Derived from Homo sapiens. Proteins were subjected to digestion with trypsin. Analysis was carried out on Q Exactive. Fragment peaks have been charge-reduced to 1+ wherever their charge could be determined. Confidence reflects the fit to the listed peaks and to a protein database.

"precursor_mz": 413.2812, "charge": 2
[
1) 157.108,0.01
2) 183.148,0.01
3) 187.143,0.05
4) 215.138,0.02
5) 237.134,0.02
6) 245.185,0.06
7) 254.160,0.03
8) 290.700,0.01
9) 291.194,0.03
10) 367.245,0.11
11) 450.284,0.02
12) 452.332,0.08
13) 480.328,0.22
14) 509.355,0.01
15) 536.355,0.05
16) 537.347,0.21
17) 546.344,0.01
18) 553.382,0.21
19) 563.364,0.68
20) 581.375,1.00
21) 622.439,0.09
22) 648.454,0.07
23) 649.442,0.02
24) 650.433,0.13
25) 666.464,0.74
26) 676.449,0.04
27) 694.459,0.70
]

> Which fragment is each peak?
y2+ 245.185; b2+ 254.160; b3+ 367.245; b4+ 480.328; b5+ 581.375; b5++ 291.194; b6+ 694.459; b2-NH3+ 237.134; b5-H2O+ 563.364; b6-H2O+ 676.449; a4+ 452.332; a5+ 553.382; a6+ 666.464; internal LT-CO 187.143; internal LT 215.138

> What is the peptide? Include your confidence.
RPILTII
Posterior probability: 98%

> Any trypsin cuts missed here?
No.

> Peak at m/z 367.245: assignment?
The peak at m/z 367.245 is assigned to b3+, which represents the first 3 residues (RPI), charge 1+.

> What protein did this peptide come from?
Cellular tumor antigen p53 (TP53, P04637), residues 249 to 255 (not unique: other genes encoding it, 1).